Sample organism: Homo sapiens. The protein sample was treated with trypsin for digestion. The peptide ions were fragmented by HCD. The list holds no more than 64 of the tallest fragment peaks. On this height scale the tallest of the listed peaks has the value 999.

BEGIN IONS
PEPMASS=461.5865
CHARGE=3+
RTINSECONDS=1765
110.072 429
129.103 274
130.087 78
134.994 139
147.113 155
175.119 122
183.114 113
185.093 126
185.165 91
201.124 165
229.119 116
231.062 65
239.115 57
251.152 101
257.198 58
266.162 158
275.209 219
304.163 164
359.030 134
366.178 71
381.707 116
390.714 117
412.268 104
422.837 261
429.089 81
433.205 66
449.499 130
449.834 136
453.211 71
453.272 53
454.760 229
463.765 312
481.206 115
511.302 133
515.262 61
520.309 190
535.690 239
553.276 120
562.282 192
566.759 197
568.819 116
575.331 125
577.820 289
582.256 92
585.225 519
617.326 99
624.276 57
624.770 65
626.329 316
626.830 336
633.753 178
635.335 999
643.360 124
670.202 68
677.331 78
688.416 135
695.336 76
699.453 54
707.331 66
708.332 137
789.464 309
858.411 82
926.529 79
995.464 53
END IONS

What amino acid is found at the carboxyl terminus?
It is lysine (K).

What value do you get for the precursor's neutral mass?
First m/z − 1.00728, then × 3: 1381.738 Da.

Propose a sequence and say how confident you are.
* LDDLHTLYHKK (prob. 0.99)

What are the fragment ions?
147.113,y1
275.209,y2
412.268,y3
575.331,y4
688.416,y5
789.464,y6
926.529,y7
463.765,y7++
520.309,y8++
577.820,y9++
635.335,y10++
229.119,b2
695.336,b6
129.103,y1-H2O
130.087,y1-NH3
257.198,y2-H2O
454.760,y7-H2O++
511.302,y8-H2O++
568.819,y9-H2O++
626.329,y10-H2O++
677.331,b6-H2O
201.124,a2
231.062,internal DD
239.115,internal HT
251.152,internal LH
266.162,internal HK
366.178,internal DLH
481.206,internal DDLH
515.262,internal HTLY
110.072,Imm-H
626.830,y10-H2O++ iso1